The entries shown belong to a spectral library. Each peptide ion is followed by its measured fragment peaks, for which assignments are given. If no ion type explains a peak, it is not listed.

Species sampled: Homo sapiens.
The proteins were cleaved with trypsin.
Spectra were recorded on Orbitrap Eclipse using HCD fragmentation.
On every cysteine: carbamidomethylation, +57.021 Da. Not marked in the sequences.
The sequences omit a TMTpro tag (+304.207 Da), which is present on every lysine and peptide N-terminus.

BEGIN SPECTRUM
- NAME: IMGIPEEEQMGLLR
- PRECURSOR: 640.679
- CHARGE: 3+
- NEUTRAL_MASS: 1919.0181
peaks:
175.118		13 y1
199.107		23 int. PE-CO
227.102		25 int. PE
240.097		2 int. EQ-H2O
241.081		5 int. EE-H2O
258.108		2 int. EQ
259.092		3 int. EE
271.176		4 y2-NH3
288.202		6 y2
305.213		7 intact tag
356.144		15 int. PEE
390.302		15 a1
401.286		3 y3
418.297		31 b1
458.307		20 y4
485.186		7 int. PEEE
549.337		21 b2
578.363		2 a3
589.347		16 y5
592.290		4 y10-H2O++
601.296		10 y10++
606.358		100 b3
613.244		4 int. PEEEQ
691.447		27 a4
700.379		5 y6-NH3
717.405		18 y6
719.442		48 b4
828.437		3 y7-H2O
846.447		20 y7
945.535		2 b6
957.478		5 y8-H2O
975.488		34 y8
1086.519		7 y9-H2O
1104.530		25 y9
1201.582		31 y10
END SPECTRUM
Assignment confidence: 99%

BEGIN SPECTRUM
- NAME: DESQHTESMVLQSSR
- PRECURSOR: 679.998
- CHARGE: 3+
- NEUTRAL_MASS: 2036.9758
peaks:
110.071		100 imm(H)
175.119		49 y1
305.214		42 intact tag
420.241		33 b1
492.738		21 b6-H2O++
549.284		35 b2
590.326		34 y5
600.776		22 b8-H2O++
601.277		31 b8-H2O++ isotope
636.315		25 b3
764.373		67 b4
907.465		45 y8
1036.508		35 y9
1137.555		29 y10
END SPECTRUM
Assignment confidence: 99%

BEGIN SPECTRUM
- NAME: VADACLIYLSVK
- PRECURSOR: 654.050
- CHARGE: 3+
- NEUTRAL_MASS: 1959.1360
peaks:
136.075		29 imm(Y)
305.213		18 intact tag
404.281		16 b1
451.318		100 y1
475.318		11 b2
550.386		34 y2
590.345		26 b3
637.418		66 y3
661.381		34 b4
750.501		27 y4
821.412		93 b5
906.500		9 a6
913.564		16 y5
934.495		72 b6
1047.578		23 b7
END SPECTRUM
Assignment confidence: 99%